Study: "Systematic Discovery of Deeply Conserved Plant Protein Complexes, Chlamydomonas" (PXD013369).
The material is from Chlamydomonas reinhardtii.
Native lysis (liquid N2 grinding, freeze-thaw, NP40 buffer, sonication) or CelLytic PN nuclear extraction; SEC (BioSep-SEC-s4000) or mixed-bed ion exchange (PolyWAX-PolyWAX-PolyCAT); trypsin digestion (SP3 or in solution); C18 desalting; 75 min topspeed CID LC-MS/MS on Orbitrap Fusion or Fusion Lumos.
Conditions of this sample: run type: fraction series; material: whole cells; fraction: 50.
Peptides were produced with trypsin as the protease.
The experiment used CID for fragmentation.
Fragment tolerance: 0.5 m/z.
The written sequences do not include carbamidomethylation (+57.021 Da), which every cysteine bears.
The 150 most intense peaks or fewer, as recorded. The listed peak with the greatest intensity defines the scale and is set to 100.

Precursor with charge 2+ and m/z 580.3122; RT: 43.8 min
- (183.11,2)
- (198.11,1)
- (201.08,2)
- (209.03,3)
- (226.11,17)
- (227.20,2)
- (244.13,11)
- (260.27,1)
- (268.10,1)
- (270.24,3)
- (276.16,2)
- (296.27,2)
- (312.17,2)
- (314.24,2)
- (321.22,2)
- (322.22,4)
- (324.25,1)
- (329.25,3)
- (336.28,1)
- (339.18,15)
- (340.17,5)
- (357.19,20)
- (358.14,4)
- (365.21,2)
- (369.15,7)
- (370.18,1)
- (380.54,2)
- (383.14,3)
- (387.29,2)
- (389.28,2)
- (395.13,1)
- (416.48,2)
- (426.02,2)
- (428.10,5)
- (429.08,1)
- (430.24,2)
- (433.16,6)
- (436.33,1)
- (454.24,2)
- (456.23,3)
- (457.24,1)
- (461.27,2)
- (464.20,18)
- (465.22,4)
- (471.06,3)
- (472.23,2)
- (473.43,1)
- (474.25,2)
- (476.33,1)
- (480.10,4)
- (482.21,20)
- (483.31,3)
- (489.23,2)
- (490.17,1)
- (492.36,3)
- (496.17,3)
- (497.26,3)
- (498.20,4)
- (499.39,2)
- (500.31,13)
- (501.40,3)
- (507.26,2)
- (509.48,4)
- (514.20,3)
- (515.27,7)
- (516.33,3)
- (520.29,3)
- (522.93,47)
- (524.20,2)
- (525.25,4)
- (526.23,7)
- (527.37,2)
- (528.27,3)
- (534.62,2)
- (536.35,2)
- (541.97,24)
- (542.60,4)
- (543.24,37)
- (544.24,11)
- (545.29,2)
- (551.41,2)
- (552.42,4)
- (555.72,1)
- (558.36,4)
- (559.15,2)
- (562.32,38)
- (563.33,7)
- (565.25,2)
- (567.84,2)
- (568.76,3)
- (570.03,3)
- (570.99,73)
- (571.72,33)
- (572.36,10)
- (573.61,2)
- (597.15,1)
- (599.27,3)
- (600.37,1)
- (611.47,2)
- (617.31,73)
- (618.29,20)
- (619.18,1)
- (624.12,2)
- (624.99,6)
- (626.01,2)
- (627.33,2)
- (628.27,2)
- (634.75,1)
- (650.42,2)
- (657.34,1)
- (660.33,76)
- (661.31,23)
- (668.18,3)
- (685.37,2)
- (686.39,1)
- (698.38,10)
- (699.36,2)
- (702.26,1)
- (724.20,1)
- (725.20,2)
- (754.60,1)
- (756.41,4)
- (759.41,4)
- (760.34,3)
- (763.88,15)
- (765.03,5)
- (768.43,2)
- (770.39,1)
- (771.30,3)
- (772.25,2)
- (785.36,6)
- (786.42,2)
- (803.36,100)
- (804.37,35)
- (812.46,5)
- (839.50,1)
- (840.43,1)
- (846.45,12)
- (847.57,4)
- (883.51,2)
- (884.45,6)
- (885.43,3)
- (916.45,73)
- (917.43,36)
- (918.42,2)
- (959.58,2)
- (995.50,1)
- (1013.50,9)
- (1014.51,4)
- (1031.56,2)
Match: DKLWPMLEK 99%
Mods: none
Formula: C54H86N12O14S
Monoisotopic mass: 1158.6107 Da
Intensity explained: 53%
Bonds covered: 8 of 8
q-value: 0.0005
Protein: Elongation factor Tu, chloroplastic (CHLRE_12g516200v5, A8JHX9)
Protein positions: 292-300
Taxon: Chlamydomonas reinhardtii
Measured neutral mass: 1158.610 Da
Residues the ladder does not order: none
Explained peaks:
* 226.11 = b2-H2O+
* 244.13 = b2+
* 329.25 = a3+
* 339.18 = b3-H2O+
* 357.19 = b3+
* 358.14 = b3+ iso1
* 389.28 = y3+
* 520.29 = y4+
* 522.93 = y8++
* 525.25 = b4-H2O+
* 526.23 = b4-NH3+
* 527.37 = b4-NH3+ iso1
* 543.24 = b4+
* 544.24 = b4+ iso1
* 570.99 = precursor-H2O++
* 599.27 = y5-H2O+
* 600.37 = y5-H2O+ iso1
* 617.31 = y5+
* 618.29 = y5+ iso1
* 771.30 = b6+
* 785.36 = y6-H2O+
* 803.36 = y6+
* 804.37 = y6+ iso1
* 884.45 = b7+
* 885.43 = b7+ iso1
* 916.45 = y7+
* 917.43 = y7+ iso1
* 1013.50 = b8+
* 1014.51 = b8+ iso1